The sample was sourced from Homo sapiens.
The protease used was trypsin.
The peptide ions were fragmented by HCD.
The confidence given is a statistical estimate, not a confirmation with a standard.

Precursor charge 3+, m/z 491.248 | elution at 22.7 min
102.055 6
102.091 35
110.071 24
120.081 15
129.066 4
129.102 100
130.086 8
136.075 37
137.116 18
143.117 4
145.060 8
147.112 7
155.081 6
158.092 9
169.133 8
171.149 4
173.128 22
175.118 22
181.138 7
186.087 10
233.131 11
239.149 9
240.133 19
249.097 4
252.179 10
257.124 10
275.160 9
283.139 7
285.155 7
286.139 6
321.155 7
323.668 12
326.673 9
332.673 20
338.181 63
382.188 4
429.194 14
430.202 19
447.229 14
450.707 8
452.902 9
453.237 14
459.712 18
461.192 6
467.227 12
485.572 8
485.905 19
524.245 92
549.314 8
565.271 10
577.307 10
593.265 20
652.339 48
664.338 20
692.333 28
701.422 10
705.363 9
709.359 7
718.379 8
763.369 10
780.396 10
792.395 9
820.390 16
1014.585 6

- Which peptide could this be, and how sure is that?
  DGTRYVQKGEYR
Probability: 99%

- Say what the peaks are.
  102.06 Imm-E, 136.08 Imm-Y, 145.06 a2, 158.09 y1-NH3, 175.12 y1, 321.16 y2-NH3, 326.67 y5++, 338.18 y2, 382.19 y6-NH3++, 430.20 b4, 452.90 y11+++, 453.24 y11+++ isotope, 467.23 y3, 485.57 p-NH3+++, 524.25 y4, 565.27 a5, 593.27 b5, 652.34 y5, 664.34 a6, 692.33 b6, 763.37 y6-NH3, 780.40 y6, 792.40 a7, 820.39 b7